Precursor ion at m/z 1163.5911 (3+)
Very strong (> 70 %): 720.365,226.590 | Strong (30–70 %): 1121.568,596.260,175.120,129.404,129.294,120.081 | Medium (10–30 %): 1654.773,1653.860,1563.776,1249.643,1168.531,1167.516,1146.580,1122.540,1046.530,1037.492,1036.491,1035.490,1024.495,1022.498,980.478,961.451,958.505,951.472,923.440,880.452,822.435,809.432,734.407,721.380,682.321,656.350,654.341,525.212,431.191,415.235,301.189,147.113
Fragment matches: y1+ (147.113), y4+ (525.212), y5+ (596.260), y7+ (822.435), y8+ (951.472), y9+ (1022.498), y10+ (1121.568), y11+ (1249.643), y14+ (1563.776), b8+ (880.452), y3-CH4SO+ (301.189), y9-CH4SO+ (958.505), imm F (120.081)
Suggested sequence: ETHNLTLALDDTLFGGQVSNLQVAELLAC[+57.0215]M[+15.9949]AK
Confidence: 0.90
Not ruled out: none found
Mods: carbamidomethylation on C29 and oxidation on M30 | Precursor error: +5.4 ppm | Share of listed intensity explained: 30% | Cleavages seen: 10 of 31 | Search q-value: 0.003

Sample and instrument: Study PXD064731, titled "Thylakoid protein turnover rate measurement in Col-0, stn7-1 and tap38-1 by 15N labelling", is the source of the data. The sample was prepared from Arabidopsis thaliana. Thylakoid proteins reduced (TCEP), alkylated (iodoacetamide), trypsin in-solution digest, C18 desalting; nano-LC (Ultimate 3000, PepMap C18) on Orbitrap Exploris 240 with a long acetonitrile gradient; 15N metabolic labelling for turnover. Sample conditions: strain: Col-0; genotype: wild type; treatment: 15N metabolic labelling. Digested with trypsin. MS2 spectra: HCD, acquired on Orbitrap Exploris 240.